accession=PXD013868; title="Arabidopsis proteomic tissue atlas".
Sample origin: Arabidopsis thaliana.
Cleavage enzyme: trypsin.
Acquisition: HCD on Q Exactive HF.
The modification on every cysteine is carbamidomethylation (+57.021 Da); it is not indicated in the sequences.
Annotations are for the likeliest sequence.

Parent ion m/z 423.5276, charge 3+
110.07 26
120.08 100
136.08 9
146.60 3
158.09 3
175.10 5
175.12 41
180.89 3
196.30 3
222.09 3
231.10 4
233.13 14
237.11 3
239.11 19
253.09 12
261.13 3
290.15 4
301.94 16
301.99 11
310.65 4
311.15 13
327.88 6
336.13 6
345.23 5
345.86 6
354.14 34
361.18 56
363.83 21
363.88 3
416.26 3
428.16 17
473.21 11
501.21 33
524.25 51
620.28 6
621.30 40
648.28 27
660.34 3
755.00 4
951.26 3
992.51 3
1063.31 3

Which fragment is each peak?
175.12 y1 +R
290.15 y2 +D
361.18 y3 +A
524.25 y4 +Y
621.30 y5 +P
311.15 y5^2
239.11 b2 +TH
354.14 b3 +D
501.21 b4 +F
648.28 b5 +F
158.09 y1-NH3
336.13 b3-H2O
473.21 a4
620.28 a5
233.13 PY-CO internal
253.09 HD internal
261.13 PY internal
110.07 H immonium
120.08 F immonium
136.08 Y immonium

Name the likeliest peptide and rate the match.
- THDFFPYADR 99%

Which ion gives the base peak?
You are looking at F immonium at m/z 120.08, which corresponds to the immonium ion of phenylalanine.